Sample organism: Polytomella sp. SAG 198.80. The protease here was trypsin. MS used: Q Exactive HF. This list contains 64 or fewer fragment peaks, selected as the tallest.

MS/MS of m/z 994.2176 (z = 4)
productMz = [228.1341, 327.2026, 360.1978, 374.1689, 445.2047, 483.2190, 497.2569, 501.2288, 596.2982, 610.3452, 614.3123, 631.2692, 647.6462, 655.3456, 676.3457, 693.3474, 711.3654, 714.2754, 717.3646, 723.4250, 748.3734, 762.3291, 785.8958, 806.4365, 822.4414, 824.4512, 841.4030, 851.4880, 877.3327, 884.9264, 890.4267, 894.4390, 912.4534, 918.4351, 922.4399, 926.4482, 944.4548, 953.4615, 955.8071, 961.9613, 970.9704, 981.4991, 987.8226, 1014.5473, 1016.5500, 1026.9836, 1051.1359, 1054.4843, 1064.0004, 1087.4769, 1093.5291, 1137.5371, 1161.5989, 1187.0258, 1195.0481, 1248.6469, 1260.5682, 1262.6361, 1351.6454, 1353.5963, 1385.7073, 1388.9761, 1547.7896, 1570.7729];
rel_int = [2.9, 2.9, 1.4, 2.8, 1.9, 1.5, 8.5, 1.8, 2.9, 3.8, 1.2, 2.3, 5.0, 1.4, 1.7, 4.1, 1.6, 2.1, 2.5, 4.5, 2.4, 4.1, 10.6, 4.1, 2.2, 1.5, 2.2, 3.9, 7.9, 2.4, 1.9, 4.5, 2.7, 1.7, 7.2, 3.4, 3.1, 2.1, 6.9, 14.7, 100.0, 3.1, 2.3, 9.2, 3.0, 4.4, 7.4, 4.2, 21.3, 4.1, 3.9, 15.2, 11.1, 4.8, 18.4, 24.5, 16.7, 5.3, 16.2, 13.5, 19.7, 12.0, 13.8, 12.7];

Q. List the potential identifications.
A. GVAIDGTPLPFEAGEMDFGEPGTN[Deamidated]GQHSFYQLIHQGR (very likely)

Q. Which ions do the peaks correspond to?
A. 228.1341 = b3; 360.1978 = y3; 374.1689 = int. PFE; 445.2047 = int. PFEA; 497.2569 = y4; 610.3452 = y5; 614.3123 = b7; 631.2692 = int. PFEAGE; 647.6462 = y17^3; 655.3456 = int. PLPFEA; 711.3654 = b8; 723.4250 = y6; 748.3734 = y12-18^2; 785.8958 = y13^2; 806.4365 = b9-18; 824.4512 = b9; 851.4880 = y7; 884.9264 = y15-18^2; 922.4399 = y16^2; 961.9613 = y17-18^2; 970.9704 = y17^2; 1014.5473 = y8; 1026.9836 = y18-17^2; 1064.0004 = y19^2; 1137.5371 = y20^2; 1195.0481 = y21^2; 1248.6469 = y10; 1260.5682 = y22^2; 1353.5963 = y24^2; 1385.7073 = y11; 1570.7729 = y13

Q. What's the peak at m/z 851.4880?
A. At m/z 851.4880 the ion is y7, which denotes the last 7 residues (QLIHQGR), charge 1+.

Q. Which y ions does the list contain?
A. y3, y4, y5, y6, y7, y8, y10, y11, y13, y16, y17, y19, y20, y21, y22 and y24.

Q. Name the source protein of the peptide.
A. Glucose-6-phosphate isomerase (PPAR00522_LOCUS15570, A0A7S0YIS7, Polytomella parva), residues 429 to 465; number of other genes with the same peptide: 1.

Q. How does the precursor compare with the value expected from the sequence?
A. That is an error of +0.9 ppm, since the calculated m/z is 994.2167.